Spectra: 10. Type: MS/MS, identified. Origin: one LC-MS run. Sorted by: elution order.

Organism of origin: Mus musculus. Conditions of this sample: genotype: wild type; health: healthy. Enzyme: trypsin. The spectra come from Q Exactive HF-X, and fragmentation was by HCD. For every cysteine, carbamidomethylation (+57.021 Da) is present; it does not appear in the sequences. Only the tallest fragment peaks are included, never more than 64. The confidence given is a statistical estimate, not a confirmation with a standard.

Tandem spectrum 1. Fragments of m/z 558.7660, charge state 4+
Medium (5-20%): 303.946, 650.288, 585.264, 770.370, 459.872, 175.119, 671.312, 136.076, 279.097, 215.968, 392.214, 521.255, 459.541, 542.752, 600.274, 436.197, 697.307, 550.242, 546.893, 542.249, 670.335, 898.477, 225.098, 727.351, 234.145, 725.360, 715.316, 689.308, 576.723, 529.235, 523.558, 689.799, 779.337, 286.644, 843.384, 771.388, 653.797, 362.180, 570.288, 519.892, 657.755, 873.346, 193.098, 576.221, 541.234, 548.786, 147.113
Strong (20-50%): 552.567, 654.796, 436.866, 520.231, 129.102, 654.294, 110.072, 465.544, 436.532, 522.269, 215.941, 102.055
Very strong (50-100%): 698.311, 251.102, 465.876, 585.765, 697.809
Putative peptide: ADRDAAAVKPTENNEEESASK (confidence 99%)
Calculated mass: 2231.0302 Da
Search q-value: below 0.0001
Measured neutral mass: 2231.035 Da
Identified fragments: y1-H2O at 129.10, b7-NH3 at 654.29, imm(E) at 102.06, y6 at 650.29, b8 at 770.37, b7 at 671.31, y4 at 392.21, y5 at 521.26, b6 at 600.27, b13++ at 670.34, b9 at 898.48, b14++ at 727.35, y2 at 234.15, b5 at 529.24, y7 at 779.34, b11++ at 548.79, y1 at 147.11

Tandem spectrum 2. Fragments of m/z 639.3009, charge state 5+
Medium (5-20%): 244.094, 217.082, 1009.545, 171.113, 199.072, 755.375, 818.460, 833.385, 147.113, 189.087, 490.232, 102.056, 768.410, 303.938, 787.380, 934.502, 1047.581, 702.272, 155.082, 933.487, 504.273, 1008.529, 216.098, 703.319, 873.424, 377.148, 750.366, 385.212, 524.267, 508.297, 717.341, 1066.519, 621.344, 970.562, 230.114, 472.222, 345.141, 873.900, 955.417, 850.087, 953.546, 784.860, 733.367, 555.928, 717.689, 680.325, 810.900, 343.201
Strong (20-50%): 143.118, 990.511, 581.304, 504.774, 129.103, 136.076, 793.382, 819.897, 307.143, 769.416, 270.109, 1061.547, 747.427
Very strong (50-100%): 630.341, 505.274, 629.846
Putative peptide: NETGGGEGIEVLKNEPYENDGEKGQYTHK (confidence 99%)
Calculated mass: 3191.4643 Da
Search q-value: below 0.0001
Measured neutral mass: 3191.468 Da
Identified fragments: y8 at 990.51, y1-H2O at 129.10, imm(Y) at 136.08, y20+++ at 793.38, b2 at 244.09, b15-H2O++ at 755.38, y14++ at 833.39, y1 at 147.11, imm(E) at 102.06, b8 at 702.27, a2 at 216.10, y12++ at 703.32, y19+++ at 750.37, y9++ at 524.27, y18+++ at 717.34, y18-H2O++ at 1066.52, b3 at 345.14, y22+++ at 850.09, y13++ at 784.86, y6 at 733.37, y14+++ at 555.93

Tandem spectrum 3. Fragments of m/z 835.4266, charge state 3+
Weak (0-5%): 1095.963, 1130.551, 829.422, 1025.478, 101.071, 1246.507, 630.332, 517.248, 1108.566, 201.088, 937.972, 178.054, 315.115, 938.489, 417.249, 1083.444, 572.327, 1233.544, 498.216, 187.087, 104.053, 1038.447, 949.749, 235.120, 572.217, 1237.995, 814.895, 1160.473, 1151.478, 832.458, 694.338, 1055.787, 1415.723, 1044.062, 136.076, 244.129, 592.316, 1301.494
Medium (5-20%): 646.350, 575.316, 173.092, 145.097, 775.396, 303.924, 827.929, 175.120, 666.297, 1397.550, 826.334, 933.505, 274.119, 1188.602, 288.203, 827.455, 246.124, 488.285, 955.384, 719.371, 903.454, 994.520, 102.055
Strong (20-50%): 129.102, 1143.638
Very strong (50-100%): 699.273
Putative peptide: KCEVLCNQSNKPITLTVEQSR (confidence 99%)
Calculated mass: 2503.2523 Da
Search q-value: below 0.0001
Measured neutral mass: 2503.258 Da
Identified fragments: y10 at 1143.64, y1 at 175.12, y8 at 933.51, y20++ at 1188.60, y6 at 719.37, y17++ at 994.52, imm(E) at 102.06, parent-H2O+++ at 829.42, imm(Q) at 101.07, b5 at 630.33, b4 at 517.25, y19++ at 1108.57, y16++ at 937.97, y10++ at 572.33, b10 at 1233.54, y7 at 832.46, y18++ at 1044.06
Another precursor seems to contribute: SWPGCQECPACYR [z=2] - b2 at 274.12, y3 at 498.22, y6 at 826.33, y7 at 955.38, y8 at 1083.44, y11 at 1397.55

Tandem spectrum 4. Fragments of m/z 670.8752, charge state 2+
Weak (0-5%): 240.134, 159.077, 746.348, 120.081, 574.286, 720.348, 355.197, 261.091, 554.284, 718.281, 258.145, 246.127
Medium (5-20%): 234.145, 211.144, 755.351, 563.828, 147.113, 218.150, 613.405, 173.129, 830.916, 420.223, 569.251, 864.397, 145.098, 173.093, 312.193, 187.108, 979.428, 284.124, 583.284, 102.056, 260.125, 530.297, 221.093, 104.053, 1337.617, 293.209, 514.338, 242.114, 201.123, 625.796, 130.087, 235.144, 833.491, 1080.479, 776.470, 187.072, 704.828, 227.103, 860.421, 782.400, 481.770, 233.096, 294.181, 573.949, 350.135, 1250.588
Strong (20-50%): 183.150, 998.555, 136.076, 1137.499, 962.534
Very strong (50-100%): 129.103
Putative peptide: DVKPDNLLLDAK (confidence 90%)
Calculated mass: 1339.7347 Da
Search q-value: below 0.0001
Measured neutral mass: 1339.736 Da
Identified fragments: y1-H2O at 129.10, y9 at 998.56, y10++ at 563.83, y1 at 147.11, y2 at 218.15, a2 at 187.11, y2-NH3 at 201.12, y1-NH3 at 130.09, b7 at 782.40

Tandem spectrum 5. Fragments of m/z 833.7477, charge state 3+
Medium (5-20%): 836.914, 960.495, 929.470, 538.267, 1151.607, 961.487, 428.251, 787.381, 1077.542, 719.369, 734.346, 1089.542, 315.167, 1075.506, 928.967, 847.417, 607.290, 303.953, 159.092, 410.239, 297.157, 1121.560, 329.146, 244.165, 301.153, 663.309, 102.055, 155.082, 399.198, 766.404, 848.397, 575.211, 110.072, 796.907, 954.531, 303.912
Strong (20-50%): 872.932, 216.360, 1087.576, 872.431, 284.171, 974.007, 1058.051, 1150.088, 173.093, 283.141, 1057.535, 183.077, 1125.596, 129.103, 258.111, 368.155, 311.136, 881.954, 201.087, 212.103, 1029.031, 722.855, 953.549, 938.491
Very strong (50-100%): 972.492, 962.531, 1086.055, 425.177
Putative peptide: EAGAGGLSIAVEGPSKAEITFDDHK (confidence 99%)
Calculated mass: 2498.2289 Da
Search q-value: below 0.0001
Measured neutral mass: 2498.221 Da
Identified fragments: y18++ at 972.49, y21++ at 1086.06, b6-H2O at 425.18, y16++ 13C at 872.93, y16++ at 872.43, y2 at 284.17, y23++ at 1150.09, a2 at 173.09, y20++ at 1057.54, b2-H2O at 183.08, y1-H2O at 129.10, b3 at 258.11, b5-H2O at 368.16, b4-H2O at 311.14, b2 at 201.09, y19++ at 1029.03, y13++ at 722.86, y15++ at 836.91, y17++ 13C at 929.47, y14++ at 787.38, y21-NH3++ at 1077.54, int(GGLS) at 315.17, y9 at 1075.51, y17++ at 928.97, y22++ at 1121.56, b4 at 329.15, a4 at 301.15, a1 at 102.06, int(GP) at 155.08, y3 at 399.20, imm(H) at 110.07

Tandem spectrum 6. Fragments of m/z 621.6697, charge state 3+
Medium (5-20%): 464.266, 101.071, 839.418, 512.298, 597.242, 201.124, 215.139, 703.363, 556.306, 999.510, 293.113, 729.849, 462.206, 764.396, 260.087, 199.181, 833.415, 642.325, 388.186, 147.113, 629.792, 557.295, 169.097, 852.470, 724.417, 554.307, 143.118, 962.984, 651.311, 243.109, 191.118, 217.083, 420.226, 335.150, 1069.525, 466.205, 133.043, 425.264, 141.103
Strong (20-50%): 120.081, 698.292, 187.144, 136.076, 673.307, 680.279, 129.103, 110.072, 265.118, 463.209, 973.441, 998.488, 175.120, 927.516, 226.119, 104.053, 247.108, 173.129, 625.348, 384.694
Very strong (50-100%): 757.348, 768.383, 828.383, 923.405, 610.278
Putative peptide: KALVTGYFMQVAHLER (confidence 90%)
Calculated mass: 1861.9873 Da
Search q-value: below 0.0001
Measured neutral mass: 1861.987 Da
Identified fragments: imm(F) at 120.08, imm(Y) at 136.08, imm(H) at 110.07, y1 at 175.12, imm(M) at 104.05, y5 at 625.35, imm(Q) at 101.07, y7 at 852.47, y6 at 724.42, y4 at 554.31
Another precursor seems to contribute: HQEAMTPAGLAFFQCR [z=3] - y2 at 335.15, y3 at 463.21, b4 at 466.21, y4 at 610.28, b6 at 698.29, y5 at 757.35, y6 at 828.38, b9 at 923.41, y8 at 998.49, y9 at 1069.53

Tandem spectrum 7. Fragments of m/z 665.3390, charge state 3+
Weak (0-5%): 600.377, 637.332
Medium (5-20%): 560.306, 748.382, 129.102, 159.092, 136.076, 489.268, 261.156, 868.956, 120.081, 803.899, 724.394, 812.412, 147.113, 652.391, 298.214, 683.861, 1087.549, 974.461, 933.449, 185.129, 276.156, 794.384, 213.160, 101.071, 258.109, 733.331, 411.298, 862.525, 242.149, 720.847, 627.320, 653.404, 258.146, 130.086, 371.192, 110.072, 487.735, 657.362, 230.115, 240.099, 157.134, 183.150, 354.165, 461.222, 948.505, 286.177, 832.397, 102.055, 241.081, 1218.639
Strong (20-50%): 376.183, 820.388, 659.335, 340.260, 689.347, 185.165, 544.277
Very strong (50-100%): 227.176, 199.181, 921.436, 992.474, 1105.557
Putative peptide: QELQELNDRFANFIEK (confidence 90%)
Calculated mass: 1992.9905 Da
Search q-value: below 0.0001
Measured neutral mass: 1992.995 Da
Identified fragments: parent-H2O+++ at 659.34, y12++ at 748.38, y1-H2O at 129.10, y14++ at 868.96, imm(F) at 120.08, y13-NH3++ at 803.90, y13++ at 812.41, y1 at 147.11, y11++ at 683.86, y2 at 276.16, b13-H2O++ at 794.38, a1 at 101.07, b2 at 258.11, b12-H2O++ at 720.85, y10++ at 627.32, y2-H2O at 258.15, y1-NH3 at 130.09, b3 at 371.19, a2 at 230.12, b2-H2O at 240.10, b3-NH3 at 354.17, imm(E) at 102.06, b2-NH3 at 241.08

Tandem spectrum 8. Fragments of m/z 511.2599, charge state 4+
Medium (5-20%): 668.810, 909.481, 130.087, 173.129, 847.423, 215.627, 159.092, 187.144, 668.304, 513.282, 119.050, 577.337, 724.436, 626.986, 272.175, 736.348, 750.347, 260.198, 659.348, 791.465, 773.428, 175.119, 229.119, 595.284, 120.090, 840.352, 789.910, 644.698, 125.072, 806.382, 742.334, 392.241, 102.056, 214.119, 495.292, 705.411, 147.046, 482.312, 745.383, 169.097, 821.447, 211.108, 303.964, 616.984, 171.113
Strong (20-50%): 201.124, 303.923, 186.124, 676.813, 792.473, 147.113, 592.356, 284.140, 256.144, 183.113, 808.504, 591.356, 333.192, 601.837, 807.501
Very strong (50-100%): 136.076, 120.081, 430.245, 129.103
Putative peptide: YGKDFNDIRQDFLPWK (confidence 99%)
Calculated mass: 2041.0058 Da
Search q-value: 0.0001
Measured neutral mass: 2041.010 Da
Identified fragments: imm(Y) at 136.08, imm(F) at 120.08, y3 at 430.25, y1-H2O at 129.10, int(DI-CO) at 201.12, int(GK) at 186.12, b11++ at 676.81, y1 at 147.11, int(PW) at 284.14, int(PW-CO) at 256.14, y2 at 333.19, y9++ at 601.84, b11-NH3++ 13C at 668.81, y1-NH3 at 130.09, y13++ at 847.42, y3++ at 215.63, imm(W) at 159.09, b11-NH3++ at 668.30, int(DIRQ) at 513.28, y15+++ at 626.99, b12++ at 750.35, y10++ at 659.35, int(DI) at 229.12, b7 at 840.35, y12++ at 789.91

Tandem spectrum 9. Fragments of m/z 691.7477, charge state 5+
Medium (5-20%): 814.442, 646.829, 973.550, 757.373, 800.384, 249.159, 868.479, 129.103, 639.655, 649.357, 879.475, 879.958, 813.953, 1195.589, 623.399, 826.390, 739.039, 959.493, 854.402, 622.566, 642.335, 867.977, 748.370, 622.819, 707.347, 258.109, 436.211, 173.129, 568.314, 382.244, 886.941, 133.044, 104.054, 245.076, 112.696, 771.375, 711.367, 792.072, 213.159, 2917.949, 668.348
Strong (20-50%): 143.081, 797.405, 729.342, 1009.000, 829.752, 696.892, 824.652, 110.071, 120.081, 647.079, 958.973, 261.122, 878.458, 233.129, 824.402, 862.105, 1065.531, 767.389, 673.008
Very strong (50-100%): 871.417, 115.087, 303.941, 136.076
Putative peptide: AADEEKINPPPYLTCESFPHAVDHILQHLL (confidence 90%)
Calculated mass: 3453.7027 Da
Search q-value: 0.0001
Measured neutral mass: 3453.702 Da
Identified fragments: b8 at 871.42, a2 at 115.09, imm(Y) at 136.08, b2 at 143.08, y20+++ at 797.41, y17++ at 1009.00, y21+++ at 829.75, y12++ at 696.89, imm(H) at 110.07, imm(F) at 120.08, int(PY) at 261.12, y15++ at 878.46, int(PY-CO) at 233.13, y22+++ at 862.11, b10 at 1065.53, y17+++ at 673.01, b7 at 757.37, y14++ at 813.95, y20++ at 1195.59, y5 at 623.40, b8-NH3 at 854.40, b3 at 258.11, b8++ at 436.21, int(PPPYL) at 568.31, y3 at 382.24, imm(C(cam)) at 133.04, int(DE) at 245.08

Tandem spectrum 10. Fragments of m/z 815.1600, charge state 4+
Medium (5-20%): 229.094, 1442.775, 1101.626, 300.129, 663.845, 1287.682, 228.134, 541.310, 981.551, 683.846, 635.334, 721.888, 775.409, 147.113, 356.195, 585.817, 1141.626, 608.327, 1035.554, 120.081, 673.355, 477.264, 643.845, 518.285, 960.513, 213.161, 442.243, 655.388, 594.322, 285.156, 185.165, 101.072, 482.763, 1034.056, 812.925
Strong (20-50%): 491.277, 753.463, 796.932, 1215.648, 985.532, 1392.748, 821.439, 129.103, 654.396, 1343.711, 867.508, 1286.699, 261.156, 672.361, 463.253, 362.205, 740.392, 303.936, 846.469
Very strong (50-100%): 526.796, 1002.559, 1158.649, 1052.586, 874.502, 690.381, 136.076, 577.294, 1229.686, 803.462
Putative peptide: TDM(ox)ESSKEPGLFDLVIINDDLDKAYATLK (confidence 90%)
Calculated mass: 3256.6061 Da
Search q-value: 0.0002
Measured neutral mass: 3256.611 Da
Identified fragments: imm(Y) at 136.08, y14++ at 796.93, y1-H2O at 129.10, y13++ at 740.39, y15++ at 846.47, y23-NH3++ at 1287.68, y12++ at 683.85, y1 at 147.11, imm(F) at 120.08, y17++ at 960.51, y18++ at 1034.06